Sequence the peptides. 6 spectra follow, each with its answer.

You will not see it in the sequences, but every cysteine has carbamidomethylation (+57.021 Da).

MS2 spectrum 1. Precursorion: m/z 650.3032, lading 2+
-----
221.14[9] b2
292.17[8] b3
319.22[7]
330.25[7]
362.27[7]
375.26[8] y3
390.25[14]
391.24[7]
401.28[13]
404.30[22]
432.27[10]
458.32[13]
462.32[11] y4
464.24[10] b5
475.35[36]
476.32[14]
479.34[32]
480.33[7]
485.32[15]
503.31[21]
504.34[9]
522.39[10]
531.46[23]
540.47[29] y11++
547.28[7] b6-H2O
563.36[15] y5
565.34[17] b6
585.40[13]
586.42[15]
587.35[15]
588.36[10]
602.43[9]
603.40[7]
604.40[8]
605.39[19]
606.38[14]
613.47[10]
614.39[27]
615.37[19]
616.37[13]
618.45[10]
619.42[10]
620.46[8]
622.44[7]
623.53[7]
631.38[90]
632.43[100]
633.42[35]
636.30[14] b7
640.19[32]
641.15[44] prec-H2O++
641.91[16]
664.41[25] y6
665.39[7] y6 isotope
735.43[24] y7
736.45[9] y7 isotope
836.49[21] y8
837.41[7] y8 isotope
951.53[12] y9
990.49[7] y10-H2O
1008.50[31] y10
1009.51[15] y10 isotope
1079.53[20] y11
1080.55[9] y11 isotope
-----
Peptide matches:
#1 GYAGDTATTSEVK (confidence 0.99)
Modified residues: none; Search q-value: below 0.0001; Stretches of unproven order: G1-Y2, E11-K13

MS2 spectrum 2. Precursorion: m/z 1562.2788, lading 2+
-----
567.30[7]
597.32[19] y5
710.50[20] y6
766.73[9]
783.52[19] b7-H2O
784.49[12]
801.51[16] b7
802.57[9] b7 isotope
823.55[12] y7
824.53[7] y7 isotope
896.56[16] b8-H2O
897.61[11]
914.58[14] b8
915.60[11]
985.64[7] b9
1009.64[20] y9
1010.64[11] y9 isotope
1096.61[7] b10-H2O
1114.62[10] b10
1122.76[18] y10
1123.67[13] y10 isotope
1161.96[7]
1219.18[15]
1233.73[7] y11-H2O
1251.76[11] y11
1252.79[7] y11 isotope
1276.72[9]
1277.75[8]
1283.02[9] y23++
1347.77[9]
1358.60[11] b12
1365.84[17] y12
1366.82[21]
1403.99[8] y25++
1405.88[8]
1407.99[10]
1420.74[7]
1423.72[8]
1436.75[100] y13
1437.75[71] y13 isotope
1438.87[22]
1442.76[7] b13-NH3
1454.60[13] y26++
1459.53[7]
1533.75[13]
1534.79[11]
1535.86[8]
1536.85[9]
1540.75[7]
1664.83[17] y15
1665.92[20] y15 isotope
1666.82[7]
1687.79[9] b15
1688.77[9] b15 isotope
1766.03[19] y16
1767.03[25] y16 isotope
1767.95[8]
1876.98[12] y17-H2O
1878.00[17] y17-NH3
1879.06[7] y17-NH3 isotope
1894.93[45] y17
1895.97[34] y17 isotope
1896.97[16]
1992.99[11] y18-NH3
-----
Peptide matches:
#1 SETIEQLIAEDETLDANELGEILHAIEK (confidence 0.99)
Modified residues: none; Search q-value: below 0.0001; Stretches of unproven order: S1-E2, I4-E5, Q6-L7, L14-D15, G20-E21, H24-K28

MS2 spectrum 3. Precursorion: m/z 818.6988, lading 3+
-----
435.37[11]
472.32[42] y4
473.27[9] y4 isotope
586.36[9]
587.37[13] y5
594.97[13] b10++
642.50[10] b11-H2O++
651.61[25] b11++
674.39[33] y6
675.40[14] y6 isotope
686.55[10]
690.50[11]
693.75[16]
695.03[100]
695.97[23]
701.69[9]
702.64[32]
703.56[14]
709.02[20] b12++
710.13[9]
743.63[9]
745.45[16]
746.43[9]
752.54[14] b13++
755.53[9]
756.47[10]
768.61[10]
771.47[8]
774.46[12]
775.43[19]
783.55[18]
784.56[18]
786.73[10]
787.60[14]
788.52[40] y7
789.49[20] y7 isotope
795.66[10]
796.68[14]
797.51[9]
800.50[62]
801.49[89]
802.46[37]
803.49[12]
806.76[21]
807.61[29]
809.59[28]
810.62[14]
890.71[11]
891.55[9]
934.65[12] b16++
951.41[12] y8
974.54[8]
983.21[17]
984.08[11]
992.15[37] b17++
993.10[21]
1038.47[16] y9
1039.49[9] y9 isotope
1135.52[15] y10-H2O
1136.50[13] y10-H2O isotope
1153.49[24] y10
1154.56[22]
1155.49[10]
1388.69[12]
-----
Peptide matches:
#1 LMATHYQQTNLDSYNSDPNNK (confidence 0.99)
Modified residues: none; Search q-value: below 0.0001; Stretches of unproven order: L1-N10, P18-K21

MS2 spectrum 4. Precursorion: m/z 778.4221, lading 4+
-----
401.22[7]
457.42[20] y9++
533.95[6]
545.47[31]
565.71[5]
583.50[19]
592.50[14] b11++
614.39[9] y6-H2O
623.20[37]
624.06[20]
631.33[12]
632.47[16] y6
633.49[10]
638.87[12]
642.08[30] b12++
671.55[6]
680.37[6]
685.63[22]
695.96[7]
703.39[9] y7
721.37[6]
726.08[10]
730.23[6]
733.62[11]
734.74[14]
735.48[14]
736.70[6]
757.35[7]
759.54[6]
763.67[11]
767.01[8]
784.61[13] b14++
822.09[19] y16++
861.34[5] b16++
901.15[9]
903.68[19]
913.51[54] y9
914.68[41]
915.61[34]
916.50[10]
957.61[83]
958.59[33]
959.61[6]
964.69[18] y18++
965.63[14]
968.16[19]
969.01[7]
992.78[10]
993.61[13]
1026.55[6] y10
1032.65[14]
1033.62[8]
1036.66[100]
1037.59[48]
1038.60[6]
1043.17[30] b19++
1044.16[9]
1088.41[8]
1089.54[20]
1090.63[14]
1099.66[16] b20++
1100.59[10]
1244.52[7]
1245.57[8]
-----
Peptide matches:
#1 IGQVKDDNITVVWVPGAYELPLATEALAK (confidence 0.90)
Modified residues: none; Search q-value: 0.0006; Stretches of unproven order: I1-V11, P15-G16, A17-E19, P21-L22, T24-K29

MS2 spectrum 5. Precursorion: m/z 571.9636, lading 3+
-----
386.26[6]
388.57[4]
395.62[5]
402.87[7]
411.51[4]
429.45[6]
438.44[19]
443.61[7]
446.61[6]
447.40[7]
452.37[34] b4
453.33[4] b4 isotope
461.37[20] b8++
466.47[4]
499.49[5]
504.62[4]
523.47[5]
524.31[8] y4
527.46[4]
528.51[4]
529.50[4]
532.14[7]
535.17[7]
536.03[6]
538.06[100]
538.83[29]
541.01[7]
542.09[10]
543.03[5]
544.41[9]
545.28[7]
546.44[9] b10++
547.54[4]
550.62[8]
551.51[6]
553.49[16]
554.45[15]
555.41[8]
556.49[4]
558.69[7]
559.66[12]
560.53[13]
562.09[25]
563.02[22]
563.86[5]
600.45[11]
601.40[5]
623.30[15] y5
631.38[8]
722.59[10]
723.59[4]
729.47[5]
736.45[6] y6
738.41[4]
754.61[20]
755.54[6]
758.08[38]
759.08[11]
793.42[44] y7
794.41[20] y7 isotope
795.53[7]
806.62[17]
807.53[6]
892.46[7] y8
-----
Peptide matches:
#1 EKGHEQLVGLVM[Oxidation]TEK (confidence 0.90)
Modified residues: oxidation on M12; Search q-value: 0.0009; Stretches of unproven order: E1-H4, E5-L7, M12-K15

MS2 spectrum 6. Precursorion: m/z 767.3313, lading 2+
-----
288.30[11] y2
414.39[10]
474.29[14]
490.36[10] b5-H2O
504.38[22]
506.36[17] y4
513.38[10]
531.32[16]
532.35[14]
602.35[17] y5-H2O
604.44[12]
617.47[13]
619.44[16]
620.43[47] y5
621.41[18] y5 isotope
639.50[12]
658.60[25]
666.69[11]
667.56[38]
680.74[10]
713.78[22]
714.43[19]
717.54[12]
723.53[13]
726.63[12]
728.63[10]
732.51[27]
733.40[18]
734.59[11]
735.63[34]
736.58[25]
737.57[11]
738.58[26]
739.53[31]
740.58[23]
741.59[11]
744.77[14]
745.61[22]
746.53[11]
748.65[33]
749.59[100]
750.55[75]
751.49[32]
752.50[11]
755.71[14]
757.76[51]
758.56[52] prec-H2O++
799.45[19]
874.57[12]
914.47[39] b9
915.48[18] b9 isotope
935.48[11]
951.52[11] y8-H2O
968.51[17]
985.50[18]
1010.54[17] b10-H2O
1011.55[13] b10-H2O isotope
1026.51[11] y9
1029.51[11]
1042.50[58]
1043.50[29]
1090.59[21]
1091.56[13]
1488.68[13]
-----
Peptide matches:
#1 ESSGFGADYNAM[Oxidation]IR (confidence 0.90)
Modified residues: oxidation on M12; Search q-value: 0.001; Stretches of unproven order: E1-F5, G6-Y9, A11-M12, I13-R14

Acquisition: The study profiles the proteome of Salmonella enterica serovar Typhimurium cells infected with the giant phage SPN3US. It compares them with an uninfected culture at 20 minutes post infection. Each sample's gel lane was cut into six slices that were analysed separately. Proteolysis: trypsin. Instrument for these spectra: LTQ Orbitrap Velos. Fragment m/z values are accurate only to about 0.5.